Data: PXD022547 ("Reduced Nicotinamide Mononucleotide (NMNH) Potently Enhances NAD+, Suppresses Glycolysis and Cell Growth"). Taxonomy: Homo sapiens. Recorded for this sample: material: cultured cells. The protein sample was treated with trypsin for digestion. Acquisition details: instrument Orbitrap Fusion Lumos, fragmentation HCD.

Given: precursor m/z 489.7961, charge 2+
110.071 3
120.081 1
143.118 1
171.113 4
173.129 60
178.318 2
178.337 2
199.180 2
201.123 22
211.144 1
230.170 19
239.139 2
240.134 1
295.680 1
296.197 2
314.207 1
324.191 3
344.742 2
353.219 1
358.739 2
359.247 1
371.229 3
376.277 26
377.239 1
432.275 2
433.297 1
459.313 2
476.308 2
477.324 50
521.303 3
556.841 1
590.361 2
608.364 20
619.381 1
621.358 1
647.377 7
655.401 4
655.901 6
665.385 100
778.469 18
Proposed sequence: SLIGMTK[+229.1629] (98%)
Elemental formula: C40[13C]4H80N9[15N]O12S; Calculated monoisotopic mass: 977.5782 Da; Share of listed intensity explained: 88%; Cleavages seen: 5 of 6; Protein: Sorting nexin-1 (SNX1, Q13596); Organism: Homo sapiens; Precursor neutral mass: 977.578 Da
Peak assignments: 143.118 (IG-CO internal); 171.113 (IG internal); 173.129 (a2); 201.123 (b2); 230.170 (tag ion); 296.197 (b3-H2O); 314.207 (b3); 324.191 (y4-H2O(2+)); 353.219 (b4-H2O); 359.247 (y1-NH3); 371.229 (b4); 376.277 (y1); 459.313 (y2-H2O); 477.324 (y2); 608.364 (y3); 647.377 (y4-H2O); 665.385 (y4); 778.469 (y5)